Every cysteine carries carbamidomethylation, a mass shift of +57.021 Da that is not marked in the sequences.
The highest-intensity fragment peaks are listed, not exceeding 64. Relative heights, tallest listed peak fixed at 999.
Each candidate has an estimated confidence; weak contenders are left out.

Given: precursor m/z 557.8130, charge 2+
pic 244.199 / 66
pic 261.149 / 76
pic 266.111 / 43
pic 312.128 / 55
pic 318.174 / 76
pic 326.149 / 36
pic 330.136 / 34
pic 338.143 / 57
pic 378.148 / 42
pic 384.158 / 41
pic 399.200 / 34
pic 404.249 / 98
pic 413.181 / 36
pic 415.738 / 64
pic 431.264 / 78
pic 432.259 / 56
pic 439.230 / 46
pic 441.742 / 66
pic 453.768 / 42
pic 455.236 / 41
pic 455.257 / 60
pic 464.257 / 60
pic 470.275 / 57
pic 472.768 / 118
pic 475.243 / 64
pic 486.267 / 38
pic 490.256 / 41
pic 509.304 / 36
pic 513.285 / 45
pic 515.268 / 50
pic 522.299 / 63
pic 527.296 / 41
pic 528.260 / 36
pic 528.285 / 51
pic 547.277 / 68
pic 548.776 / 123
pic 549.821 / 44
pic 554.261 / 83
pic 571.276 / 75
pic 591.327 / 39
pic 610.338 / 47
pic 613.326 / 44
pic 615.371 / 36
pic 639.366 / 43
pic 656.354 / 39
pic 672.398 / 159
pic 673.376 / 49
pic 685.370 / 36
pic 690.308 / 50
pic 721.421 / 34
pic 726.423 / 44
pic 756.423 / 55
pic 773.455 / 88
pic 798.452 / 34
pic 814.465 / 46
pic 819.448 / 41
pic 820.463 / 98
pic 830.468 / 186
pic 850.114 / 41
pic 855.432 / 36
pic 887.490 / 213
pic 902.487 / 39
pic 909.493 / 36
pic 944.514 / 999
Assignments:
  261.149 y2
  318.174 y3
  431.264 y4
  615.371 y6
  672.398 y7
  773.455 y8
  830.468 y9
  415.738 y9²⁺
  887.490 y10
  944.514 y11
  472.768 y11²⁺
  522.299 y12²⁺
  571.276 b8
  756.423 y8-NH3
  464.257 y11-NH3²⁺
  513.285 y12-H2O²⁺
Rank 1: AVGGGTGALIGNK, secure, 99%
Calculated monoisotopic mass: 1113.6142 Da
Error: -2.5 ppm
Cleavages seen: 11 of 12
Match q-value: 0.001
Observed mass: 1113.611 Da
Cleavage: one end was not made by the enzyme
Residues the ladder does not order: N12-K13

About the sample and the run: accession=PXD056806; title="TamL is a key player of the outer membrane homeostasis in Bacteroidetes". Origin (species): Flavobacterium johnsoniae. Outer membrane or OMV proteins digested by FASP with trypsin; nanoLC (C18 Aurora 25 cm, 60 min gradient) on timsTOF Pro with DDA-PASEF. The enzyme used for digestion was trypsin. Analysis was carried out on timsTOF Pro.